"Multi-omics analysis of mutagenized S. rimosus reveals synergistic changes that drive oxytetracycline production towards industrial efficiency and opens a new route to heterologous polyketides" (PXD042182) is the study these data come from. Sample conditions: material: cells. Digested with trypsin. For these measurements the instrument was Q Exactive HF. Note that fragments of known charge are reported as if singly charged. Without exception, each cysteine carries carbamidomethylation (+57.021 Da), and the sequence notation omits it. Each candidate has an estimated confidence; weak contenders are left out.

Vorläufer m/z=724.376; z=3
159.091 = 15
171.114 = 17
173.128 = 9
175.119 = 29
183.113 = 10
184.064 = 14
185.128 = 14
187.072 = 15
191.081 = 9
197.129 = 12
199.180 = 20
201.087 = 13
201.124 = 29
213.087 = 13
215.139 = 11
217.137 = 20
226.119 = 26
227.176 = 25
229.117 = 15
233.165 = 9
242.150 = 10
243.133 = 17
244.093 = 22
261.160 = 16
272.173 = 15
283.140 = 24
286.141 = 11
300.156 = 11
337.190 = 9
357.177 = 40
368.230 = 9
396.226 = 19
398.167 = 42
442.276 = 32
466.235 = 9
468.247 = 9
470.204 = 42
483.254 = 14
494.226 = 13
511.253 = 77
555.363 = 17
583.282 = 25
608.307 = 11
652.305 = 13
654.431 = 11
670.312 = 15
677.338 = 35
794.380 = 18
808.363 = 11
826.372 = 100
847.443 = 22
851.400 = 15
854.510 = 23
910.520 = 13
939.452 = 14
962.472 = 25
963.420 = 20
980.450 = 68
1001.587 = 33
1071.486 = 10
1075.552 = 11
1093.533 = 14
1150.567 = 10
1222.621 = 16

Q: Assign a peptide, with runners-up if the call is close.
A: SPQEDLLCQVFAEVLGLPR
Reliability: very high, 99%
Lower-ranked matches: none

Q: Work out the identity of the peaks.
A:
175.119 y1
272.173 y2
368.230 y3-NH3
442.276 y4
555.363 y5
652.305 b6-H2O
654.431 y6
670.312 b6
854.510 y8
1001.587 y9
1071.486 b9